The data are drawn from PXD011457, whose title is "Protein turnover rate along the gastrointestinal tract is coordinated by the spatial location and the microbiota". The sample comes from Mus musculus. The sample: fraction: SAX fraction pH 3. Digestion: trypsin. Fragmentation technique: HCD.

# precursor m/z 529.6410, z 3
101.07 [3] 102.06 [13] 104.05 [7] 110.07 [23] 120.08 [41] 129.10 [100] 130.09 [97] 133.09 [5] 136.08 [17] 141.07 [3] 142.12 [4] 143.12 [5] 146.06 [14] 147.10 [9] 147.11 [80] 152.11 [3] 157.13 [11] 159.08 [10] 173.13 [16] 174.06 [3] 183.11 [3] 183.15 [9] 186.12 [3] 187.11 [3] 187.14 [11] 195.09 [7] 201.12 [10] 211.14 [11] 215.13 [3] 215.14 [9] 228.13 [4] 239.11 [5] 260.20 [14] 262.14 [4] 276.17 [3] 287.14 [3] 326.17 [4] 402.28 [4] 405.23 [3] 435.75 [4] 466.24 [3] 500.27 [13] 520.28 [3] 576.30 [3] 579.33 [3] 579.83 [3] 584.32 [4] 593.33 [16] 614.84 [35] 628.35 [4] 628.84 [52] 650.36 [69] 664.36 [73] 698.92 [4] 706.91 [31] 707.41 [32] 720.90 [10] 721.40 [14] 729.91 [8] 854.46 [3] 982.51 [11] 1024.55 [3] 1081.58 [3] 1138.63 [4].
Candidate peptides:
#1 (+42.01)-MLGRTLREVSAALK | 99%
PTMs: acetylation on the N-terminus | Calculated monoisotopic mass: 1585.8974 Da | Source protein: Glutamyl-tRNA(Gln) amidotransferase subunit A, mitochondrial (Qrsl1, Q9CZN8) | Residues whose order the peaks leave open: G3-R7, E8-S10
Matched peaks:
mz,ion
147.11,y1 +K
260.20,y2 +L
174.06,b1 +(+42.01)-M
287.14,b2 +L
435.75,b7^2
593.33,b10^2 +EVS
628.84,b11^2 +A
664.36,b12^2 +A
720.90,b13^2 +L
129.10,y1-H2O
130.09,y1-NH3
698.92,y13-NH3^2
982.51,b8-NH3
1081.58,b9-NH3
584.32,b10-H2O^2
146.06,a1
141.07,int(SA-H2O)
159.08,int(SA)
187.11,int(VS)
187.14,int(TL-CO)
215.14,int(TL)
102.06,imm E
104.05,imm M
721.40,b13^2+i